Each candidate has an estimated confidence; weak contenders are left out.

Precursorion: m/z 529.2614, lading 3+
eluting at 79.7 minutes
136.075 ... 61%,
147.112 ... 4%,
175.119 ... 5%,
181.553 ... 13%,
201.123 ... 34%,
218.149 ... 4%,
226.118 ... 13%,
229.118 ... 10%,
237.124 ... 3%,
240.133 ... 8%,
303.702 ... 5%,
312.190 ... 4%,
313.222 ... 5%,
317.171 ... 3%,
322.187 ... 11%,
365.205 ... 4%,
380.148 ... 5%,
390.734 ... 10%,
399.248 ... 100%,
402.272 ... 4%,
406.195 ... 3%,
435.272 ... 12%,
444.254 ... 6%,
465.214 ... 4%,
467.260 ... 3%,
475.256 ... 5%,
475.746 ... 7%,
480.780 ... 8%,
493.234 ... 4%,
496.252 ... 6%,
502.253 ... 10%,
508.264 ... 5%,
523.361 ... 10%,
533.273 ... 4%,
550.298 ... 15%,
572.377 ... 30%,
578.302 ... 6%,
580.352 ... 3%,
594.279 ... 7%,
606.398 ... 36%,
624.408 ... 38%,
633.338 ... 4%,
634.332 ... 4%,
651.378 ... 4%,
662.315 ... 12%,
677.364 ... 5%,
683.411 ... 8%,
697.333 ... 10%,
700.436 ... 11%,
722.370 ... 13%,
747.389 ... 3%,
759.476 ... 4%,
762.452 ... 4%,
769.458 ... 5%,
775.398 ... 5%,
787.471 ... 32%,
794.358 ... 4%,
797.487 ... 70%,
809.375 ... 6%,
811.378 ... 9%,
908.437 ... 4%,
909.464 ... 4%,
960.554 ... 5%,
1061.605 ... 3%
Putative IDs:
  [Carbamidomethyl]-AKFEELNM[Oxidation]DLFR (long shot, 25%)
  AK[Carbamidomethyl]FEELNM[Oxidation]DLFR (long shot, 15%)
The site of the modification is ambiguous.
Observed mass: 1584.762 Da
Marked peaks (first sequence): 550.298 y4, 435.272 y3, 662.315 b5, 322.187 y2, 697.333 y5, 811.378 y6, 240.133 b2-NH3, 175.119 y1, 775.398 b6, 533.273 b4, 794.358 y6-NH3, 633.338 y5-CH4SO, 406.195 y6++

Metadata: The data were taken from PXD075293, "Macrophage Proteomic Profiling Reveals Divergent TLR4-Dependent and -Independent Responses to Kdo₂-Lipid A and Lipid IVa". The origin of the sample is Mus musculus. The sample: strain: immortalized bone-marrow-derived macrophages (iBMDM); material: cells; genotype: wild type; treatment: Pam3CSK4 priming then transfected Kdo2-lipid A (double stimulation); time: 6 h priming then 24 h transfection. The digestion used trypsin. Precursors were fragmented using HCD; instrument: LTQ Orbitrap Elite.